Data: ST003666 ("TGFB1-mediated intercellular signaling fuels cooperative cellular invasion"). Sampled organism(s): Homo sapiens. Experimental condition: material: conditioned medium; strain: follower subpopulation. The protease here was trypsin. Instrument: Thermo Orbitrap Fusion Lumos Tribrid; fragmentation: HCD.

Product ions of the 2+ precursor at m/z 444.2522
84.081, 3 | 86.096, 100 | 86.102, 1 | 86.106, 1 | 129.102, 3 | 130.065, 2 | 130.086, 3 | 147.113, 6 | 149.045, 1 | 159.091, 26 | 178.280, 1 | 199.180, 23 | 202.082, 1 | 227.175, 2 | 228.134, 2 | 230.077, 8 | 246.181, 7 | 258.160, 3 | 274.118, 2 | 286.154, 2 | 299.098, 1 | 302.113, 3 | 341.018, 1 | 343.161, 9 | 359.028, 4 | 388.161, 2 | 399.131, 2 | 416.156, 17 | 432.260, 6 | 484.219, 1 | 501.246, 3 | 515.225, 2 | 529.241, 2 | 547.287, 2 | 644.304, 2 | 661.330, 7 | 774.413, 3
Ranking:
#1 IINDWVK | near certain, 99%
Modifications: none | Elemental formula: C42H66N10O11 | Calculated mass: 886.4913 Da | Precursor error: -1.6 ppm | Explained intensity: 92% | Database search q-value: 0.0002 | From protein: Plasminogen activator inhibitor 1 (SERPINE1, P05121) | Protein's organism: Homo sapiens | Measured neutral mass: 886.490 Da | Peptide ends: one end was not made by the enzyme | Residues the ladder does not order: none
What each peak is:
* 84.08 = immonium K-NH3
* 86.10 = immonium L/I
* 129.10 = y1-H2O
* 130.09 = y1-NH3
* 147.11 = y1
* 159.09 = immonium W
* 199.18 = a2
* 202.08 = internal ND-CO
* 227.18 = b2
* 228.13 = internal IN
* 230.08 = internal ND
* 246.18 = y2
* 258.16 = internal WV-CO
* 274.12 = internal DW-CO
* 286.15 = internal WV
* 302.11 = internal DW
* 343.16 = internal IND
* 416.16 = internal NDW
* 432.26 = y3
* 515.23 = internal NDWV
* 529.24 = internal INDW
* 547.29 = y4
* 644.30 = y5-NH3
* 661.33 = y5
* 774.41 = y6